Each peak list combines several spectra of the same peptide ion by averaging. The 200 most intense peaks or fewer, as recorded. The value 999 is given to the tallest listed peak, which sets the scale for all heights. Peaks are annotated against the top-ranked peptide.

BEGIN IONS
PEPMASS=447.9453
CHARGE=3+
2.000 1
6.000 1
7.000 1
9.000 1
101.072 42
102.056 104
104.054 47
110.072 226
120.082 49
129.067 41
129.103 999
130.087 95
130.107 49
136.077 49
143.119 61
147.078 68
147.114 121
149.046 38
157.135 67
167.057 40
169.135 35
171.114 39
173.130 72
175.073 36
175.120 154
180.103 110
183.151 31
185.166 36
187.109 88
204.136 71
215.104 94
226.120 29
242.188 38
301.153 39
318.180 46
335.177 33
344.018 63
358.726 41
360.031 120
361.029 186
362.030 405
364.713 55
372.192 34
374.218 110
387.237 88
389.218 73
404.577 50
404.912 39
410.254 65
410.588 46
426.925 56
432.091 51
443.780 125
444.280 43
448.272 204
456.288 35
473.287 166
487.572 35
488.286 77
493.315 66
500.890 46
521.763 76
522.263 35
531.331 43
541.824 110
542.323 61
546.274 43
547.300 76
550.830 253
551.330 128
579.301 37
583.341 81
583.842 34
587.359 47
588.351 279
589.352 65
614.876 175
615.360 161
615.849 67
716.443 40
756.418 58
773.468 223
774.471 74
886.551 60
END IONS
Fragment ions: 175.120 y1 +R, 531.331 y5, 588.351 y6 +G, 716.443 y7 +K, 358.726 y7^2, 773.468 y8 +G, 387.237 y8^2, 886.551 y9 +I, 443.780 y9^2, 493.315 y10^2 +V, 550.830 y11^2 +D, 614.876 y12^2 +K, 410.254 y12^3, 242.188 b2 +IK, 456.288 b4 +DV, 541.824 y11-H2O^2, 301.153 GGSV internal, 410.588 y12^3 13C, 444.280 y9^2 13C, 542.323 y11-H2O^2 13C, 551.330 y11^2 13C, 589.352 y6 13C, 774.471 y8 13C
Best hit: IKDVIGKGGSVIR
Chance of being right: 0.99
Calculated monoisotopic mass: 1340.8140 Da
Intensity explained: 30%
Organism: Escherichia coli

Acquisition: Species of origin: Escherichia coli. Tandem mass spectra were obtained by HCD.